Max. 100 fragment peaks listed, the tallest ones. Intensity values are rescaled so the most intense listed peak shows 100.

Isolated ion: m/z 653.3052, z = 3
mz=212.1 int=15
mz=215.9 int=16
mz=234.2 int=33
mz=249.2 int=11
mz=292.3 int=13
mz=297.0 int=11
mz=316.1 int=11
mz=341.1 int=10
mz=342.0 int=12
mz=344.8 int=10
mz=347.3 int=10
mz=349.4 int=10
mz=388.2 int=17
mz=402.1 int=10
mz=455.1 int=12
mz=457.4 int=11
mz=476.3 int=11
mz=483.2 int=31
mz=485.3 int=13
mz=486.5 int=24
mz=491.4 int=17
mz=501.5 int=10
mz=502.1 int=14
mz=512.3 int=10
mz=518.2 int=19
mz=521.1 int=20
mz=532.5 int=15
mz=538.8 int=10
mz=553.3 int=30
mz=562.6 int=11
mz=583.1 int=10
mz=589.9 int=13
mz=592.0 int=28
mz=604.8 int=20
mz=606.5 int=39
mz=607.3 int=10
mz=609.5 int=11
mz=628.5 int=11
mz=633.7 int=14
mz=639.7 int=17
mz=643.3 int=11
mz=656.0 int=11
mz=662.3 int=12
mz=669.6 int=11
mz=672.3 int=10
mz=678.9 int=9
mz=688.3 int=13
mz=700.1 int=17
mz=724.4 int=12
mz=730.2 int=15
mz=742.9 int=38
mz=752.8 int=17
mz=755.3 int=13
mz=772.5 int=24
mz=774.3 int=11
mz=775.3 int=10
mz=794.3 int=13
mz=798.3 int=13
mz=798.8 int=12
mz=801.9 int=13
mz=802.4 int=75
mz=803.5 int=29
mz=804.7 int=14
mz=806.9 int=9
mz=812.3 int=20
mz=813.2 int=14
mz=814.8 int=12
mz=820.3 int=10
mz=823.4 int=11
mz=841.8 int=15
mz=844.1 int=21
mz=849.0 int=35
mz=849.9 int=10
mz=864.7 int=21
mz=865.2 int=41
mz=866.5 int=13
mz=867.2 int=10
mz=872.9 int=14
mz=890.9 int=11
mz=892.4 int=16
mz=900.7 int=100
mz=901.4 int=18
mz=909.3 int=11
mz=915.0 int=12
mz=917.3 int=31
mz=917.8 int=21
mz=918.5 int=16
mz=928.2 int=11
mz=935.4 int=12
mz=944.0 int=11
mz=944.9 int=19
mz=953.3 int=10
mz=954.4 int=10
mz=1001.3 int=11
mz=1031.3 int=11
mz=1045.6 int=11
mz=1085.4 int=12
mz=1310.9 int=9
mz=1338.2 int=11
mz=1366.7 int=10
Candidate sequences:
1. ASADEFEYKDPVDGSISK	99%
PTMs: none
Error: -0.8 ppm
Share of listed intensity explained: 29%
Backbone bonds with an ion: 13 of 17
Neutral mass: 1956.894 Da
Termini: one end was not made by the enzyme
Fragment annotation: 234.2 is y2, 347.3 is y3, 491.4 is y5, 604.8 is y11++, 606.5 is y6, 607.3 is y6 iso1, 669.6 is y12++, 742.9 is y13++, 802.4 is y8, 803.5 is y8 iso1, 865.2 is y15++, 900.7 is y16++, 917.3 is y9, 944.0 is y17++, 1045.6 is y10

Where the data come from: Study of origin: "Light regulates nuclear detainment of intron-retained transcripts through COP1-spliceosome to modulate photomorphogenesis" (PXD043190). The sample was taken from Arabidopsis thaliana. The sample: genotype: DCS6 overexpression (YFP tag); treatment: immunoprecipitation bait DCS6 (YFP tag). Proteolysis: trypsin. Fragment spectra were generated by HCD and measured on Orbitrap Fusion. MS2 resolution: low (0.5 m/z tolerance).